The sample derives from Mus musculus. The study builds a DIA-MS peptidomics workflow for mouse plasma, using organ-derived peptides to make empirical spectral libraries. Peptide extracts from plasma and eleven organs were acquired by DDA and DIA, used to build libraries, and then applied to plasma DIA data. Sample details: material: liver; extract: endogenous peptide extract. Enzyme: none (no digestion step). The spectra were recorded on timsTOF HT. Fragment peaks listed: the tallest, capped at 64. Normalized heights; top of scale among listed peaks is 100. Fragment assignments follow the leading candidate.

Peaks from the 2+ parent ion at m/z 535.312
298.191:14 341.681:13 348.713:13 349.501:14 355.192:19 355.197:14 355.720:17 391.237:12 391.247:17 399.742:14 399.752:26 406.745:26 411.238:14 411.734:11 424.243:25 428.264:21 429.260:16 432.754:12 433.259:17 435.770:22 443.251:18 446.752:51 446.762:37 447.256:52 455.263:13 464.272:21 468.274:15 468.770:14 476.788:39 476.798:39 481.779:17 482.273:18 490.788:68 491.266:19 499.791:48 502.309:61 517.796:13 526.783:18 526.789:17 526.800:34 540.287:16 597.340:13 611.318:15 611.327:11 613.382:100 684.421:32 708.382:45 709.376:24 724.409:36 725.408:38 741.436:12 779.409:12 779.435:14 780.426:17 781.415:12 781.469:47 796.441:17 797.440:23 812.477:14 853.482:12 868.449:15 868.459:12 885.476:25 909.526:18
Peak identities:
613.382 b6
490.788 b10(2+)
447.256 b9-17(2+) isotope
446.752 b9-17(2+)
499.791 y10(2+)
781.469 b8
526.800 precursor-17(2+)
885.476 y9
428.264 b4
443.251 y9(2+)
909.526 b9
482.273 b10-17(2+)
481.779 b10-18(2+)
355.720 b7(2+)
429.260 SRGK internal
411.238 b4-17
298.191 b6-18(2+)
455.263 b9(2+)
391.237 b8(2+)
868.459 y9-17
Top candidate: AISRGKPAQAA
Reliability: very strong, 99%
Alternatives: nothing close
Modifications: none
Molecular formula: C45H80N16O14
Share of listed intensity explained: 40%
Source protein: 17-beta-hydroxysteroid dehydrogenase type 6 (Hsd17b6, Q9R092)
Position in protein: 307-317
Taxon: Mus musculus
Measured neutral mass: 1068.609 Da